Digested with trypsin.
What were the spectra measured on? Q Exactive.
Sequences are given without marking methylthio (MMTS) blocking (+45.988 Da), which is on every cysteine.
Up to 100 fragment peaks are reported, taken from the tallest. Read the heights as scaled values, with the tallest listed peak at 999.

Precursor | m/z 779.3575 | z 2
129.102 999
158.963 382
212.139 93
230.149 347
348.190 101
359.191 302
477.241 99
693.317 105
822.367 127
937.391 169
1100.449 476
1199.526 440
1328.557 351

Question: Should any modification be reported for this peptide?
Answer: No, nothing to report.

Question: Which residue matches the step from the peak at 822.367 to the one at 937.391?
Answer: Spacing 115.024 -> aspartate (D), residue mass 115.027.

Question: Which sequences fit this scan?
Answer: TKEVYDESMAQEK (confidence 99%)

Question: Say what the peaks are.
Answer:
y1-H2O: 129.102
y9: 1100.449
y10: 1199.526
y11: 1328.557
b2: 230.149
b3: 359.191
y8: 937.391
y7: 822.367
y6: 693.317
b2-H2O: 212.139

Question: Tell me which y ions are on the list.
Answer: y6, y7, y8, y9, y10 and y11.

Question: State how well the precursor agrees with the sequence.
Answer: The m/z should be 779.3587 in theory, so the error is -1.5 ppm.

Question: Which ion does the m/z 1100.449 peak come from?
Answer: The peak at m/z 1100.449 belongs to y9, i.e. the last 9 residues (YDESMAQEK), charge 1+.